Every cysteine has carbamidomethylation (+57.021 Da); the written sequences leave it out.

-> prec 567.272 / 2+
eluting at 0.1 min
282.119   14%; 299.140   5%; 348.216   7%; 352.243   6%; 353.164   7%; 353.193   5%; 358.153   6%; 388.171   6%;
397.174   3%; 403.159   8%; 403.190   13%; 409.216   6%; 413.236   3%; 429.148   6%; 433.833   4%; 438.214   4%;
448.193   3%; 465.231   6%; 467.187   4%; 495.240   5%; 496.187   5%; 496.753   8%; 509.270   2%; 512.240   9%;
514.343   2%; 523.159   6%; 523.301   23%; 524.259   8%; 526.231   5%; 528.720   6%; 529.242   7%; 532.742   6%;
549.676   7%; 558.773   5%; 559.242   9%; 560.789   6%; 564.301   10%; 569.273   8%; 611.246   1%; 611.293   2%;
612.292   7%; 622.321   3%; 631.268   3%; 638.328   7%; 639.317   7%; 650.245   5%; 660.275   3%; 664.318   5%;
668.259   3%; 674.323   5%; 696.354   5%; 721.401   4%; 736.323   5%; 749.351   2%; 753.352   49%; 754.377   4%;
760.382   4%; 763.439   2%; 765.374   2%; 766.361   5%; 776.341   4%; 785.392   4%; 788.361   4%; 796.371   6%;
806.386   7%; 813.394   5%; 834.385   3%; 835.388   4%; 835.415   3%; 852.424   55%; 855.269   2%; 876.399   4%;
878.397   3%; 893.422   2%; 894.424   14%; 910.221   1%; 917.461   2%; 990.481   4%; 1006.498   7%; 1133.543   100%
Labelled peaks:
| m/z | ion |
|---|---|
| 523.301 | y4 |
| 638.328 | y5 |
| 753.352 | y6 |
| 852.424 | y7 |
| 495.240 | y8(2+) |
| 282.119 | b3 |
| 611.246 | b6 |
| 668.259 | b7 |
| 796.371 | b8 |
| 736.323 | y6-NH3 |
| 835.388 | y7-NH3 |
| 650.245 | b7-H2O |
| 1133.543 | prec |
| 467.187 | int(HVDD) |
Sequences that fit:
  SGHVDDGKYR, 0.99
Elemental formula: C47H72N16O17
Monoisotopic mass: 1132.5261 Da
Bonds covered: 7 of 9
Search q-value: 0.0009
Measured neutral mass: 1132.529 Da
Stretches of unproven order: S1-G2, Y9-R10

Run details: Sample species: Adineta vaga. Conditions of this sample: material: whole animal soluble protein extract. Protein digestion was performed with trypsin. MS used: timsTOF Pro.